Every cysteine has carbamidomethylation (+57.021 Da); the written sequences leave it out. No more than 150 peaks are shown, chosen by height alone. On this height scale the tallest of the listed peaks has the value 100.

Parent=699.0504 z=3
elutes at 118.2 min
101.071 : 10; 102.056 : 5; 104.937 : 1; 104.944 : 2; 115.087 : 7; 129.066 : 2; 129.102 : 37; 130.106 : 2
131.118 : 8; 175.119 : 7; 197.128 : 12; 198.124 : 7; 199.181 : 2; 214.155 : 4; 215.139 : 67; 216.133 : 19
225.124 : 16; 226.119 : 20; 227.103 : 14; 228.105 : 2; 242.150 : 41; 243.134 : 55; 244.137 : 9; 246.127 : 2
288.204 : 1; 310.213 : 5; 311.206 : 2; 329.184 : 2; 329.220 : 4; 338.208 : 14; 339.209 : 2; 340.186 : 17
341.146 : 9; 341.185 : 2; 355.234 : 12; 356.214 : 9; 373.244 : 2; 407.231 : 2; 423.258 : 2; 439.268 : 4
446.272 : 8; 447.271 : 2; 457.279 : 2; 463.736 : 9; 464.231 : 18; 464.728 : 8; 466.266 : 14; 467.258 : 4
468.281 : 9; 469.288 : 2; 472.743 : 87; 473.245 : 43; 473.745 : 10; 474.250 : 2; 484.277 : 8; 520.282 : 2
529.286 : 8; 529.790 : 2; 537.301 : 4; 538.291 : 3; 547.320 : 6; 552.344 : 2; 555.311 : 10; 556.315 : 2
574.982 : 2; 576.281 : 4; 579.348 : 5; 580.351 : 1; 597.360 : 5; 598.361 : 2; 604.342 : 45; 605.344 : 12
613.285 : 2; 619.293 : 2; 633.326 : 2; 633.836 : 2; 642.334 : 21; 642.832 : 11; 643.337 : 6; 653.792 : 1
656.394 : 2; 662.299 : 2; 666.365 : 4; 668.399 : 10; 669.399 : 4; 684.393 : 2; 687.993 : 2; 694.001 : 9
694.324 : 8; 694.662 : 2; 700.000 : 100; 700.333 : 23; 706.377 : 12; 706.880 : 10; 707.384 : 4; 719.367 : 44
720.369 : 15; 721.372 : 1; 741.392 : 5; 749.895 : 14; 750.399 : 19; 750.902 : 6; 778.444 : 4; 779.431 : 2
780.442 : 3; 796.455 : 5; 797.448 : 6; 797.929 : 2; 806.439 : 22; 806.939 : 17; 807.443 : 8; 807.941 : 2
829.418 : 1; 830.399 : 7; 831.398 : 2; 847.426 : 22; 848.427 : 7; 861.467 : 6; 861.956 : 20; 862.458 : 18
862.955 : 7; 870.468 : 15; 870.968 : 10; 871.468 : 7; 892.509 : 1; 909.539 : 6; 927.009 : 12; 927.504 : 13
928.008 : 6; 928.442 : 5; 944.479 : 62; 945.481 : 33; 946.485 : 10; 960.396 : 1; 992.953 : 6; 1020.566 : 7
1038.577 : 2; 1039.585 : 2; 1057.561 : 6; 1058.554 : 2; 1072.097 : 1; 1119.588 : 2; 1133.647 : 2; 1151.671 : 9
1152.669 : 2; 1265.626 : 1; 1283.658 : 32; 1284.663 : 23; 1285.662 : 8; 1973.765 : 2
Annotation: 175.12: y1 +R, 288.20: y2 +L, 446.27: y4 +GT, 547.32: y5 +T, 604.34: y6 +G, 719.37: y7 +D, 847.43: y8 +Q, 944.48: y9 +P, 472.74: y9++, 1057.56: y10 +L, 529.29: y10++, 1283.66: y12 +PE, 642.33: y12++, 706.38: y13++ +K, 749.90: y14++ +S, 806.44: y15++ +L, 870.47: y16++ +Q, 927.01: y17++ +L, 243.13: b2 +EL, 356.21: b3 +L, 484.28: b4 +Q, 597.36: b5 +L, 684.39: b6 +S, 909.54: b8 +KP, 1038.58: b9 +E, 1151.67: b10 +L, 829.42: y8-H2O, 830.40: y8-NH3, 463.74: y9-H2O++, 464.23: y9-NH3++, 520.28: y10-H2O++, 633.33: y12-H2O++, 797.93: y15-NH3++, 861.47: y16-H2O++, 861.96: y16-NH3++, 225.12: b2-H2O, 338.21: b3-H2O, 466.27: b4-H2O, 579.35: b5-H2O, 892.51: b8-NH3, 1020.57: b9-H2O, 1133.65: b10-H2O, 102.06: a1, 215.14: a2, 656.39: a6, 198.12: int PQ-CO, 214.16: int LQ-CO, 216.13: int SK, 226.12: int PQ, 227.10: int PE, 242.15: int LQ, 311.21: int LSK-H2O, 329.18: int QLS, 329.22: int LSK, 340.19: int PEL, 341.15: int PQD, 355.23: int LLQ, 457.28: int QLSK, 468.28: int KPEL, 101.07: imm. Q, 228.11: int PE isotope, 244.14: b2 isotope, 339.21: b3-H2O isotope, 447.27: y4 isotope, 464.73: y9-NH3++ isotope, 469.29: int KPEL isotope, 473.25: y9++ isotope, 473.75: y9++ 2nd isotope, 474.25: y9++ 3rd isotope, 529.79: y10++ isotope, 580.35: b5-H2O isotope, 598.36: b5 isotope, 605.34: y6 isotope, 642.83: y12++ isotope, 643.34: y12++ 2nd isotope, 706.88: y13++ isotope, 707.38: y13++ 2nd isotope, 720.37: y7 isotope, 721.37: y7 2nd isotope, 750.40: y14++ isotope, 750.90: y14++ 2nd isotope, 806.94: y15++ isotope, 807.44: y15++ 2nd isotope, 807.94: y15++ 3rd isotope, 831.40: y8-NH3 isotope, 848.43: y8 isotope, 862.46: y16-NH3++ isotope, 862.96: y16-NH3++ 2nd isotope, 870.97: y16++ isotope, 871.47: y16++ 2nd isotope, 927.50: y17++ isotope, 928.01: y17++ 2nd isotope, 945.48: y9 isotope, 946.49: y9 2nd isotope, 1039.59: b9 isotope, 1152.67: b10 isotope, 1284.66: y12 isotope, 1285.66: y12 2nd isotope
Leading candidate: ELLQLSKPELPQDGTGTLR
Assignment confidence: confident, 99%
Modified residues: none; Elemental formula: C91H155N25O31; Calculated monoisotopic mass: 2094.1321 Da; Precursor error: -1.3 ppm; Explained intensity: 78%; Bond coverage: 16 of 18; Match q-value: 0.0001; Observed mass: 2094.129 Da; Order taken from the database: E1-L2, G16-T17

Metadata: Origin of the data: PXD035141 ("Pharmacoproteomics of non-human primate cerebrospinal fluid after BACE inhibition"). Organism(s): Macaca mulatta. The sample: material: cerebrospinal fluid. The protein sample was treated with trypsin for digestion. The fragmentation method was HCD, and the measurements were made on Q Exactive.